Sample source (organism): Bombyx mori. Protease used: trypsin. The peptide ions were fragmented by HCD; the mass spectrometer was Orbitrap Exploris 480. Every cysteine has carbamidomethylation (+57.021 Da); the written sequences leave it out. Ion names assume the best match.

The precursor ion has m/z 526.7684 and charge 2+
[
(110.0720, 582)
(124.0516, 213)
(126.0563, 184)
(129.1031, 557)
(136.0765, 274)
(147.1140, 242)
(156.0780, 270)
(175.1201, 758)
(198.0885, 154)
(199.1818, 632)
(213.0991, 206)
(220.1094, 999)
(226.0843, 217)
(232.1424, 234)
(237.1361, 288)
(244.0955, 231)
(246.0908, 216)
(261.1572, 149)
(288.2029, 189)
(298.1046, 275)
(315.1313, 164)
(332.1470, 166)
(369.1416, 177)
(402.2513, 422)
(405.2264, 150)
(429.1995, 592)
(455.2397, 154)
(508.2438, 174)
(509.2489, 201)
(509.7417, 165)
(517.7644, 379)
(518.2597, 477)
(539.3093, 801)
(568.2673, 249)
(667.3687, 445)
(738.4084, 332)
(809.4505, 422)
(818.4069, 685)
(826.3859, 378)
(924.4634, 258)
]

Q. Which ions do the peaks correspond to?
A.
| m/z | ion |
|---|---|
| 110.0720 | imm H |
| 175.1201 | y(1) |
| 226.0843 | b(2)-H2O |
| 244.0955 | b(2) |
| 288.2029 | y(2) |
| 298.1046 | b(3)-NH3 |
| 315.1313 | b(3) |
| 369.1416 | b(4)-NH3 |
| 402.2513 | y(3) |
| 405.2264 | y(7) 2+ |
| 517.7644 | prec-H2O 2+ |
| 518.2597 | prec-NH3 2+ |
| 539.3093 | y(4) |
| 667.3687 | y(5) |
| 738.4084 | y(6) |
| 809.4505 | y(7) |
| 924.4634 | y(8) |

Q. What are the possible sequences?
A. QDAAQHNLR
ID confidence: firm, 99%
Alternatives: none

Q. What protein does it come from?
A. Importin N-terminal domain-containing protein (A0A8R2R6G2), residues 522 to 530 (shared; other genes: 1).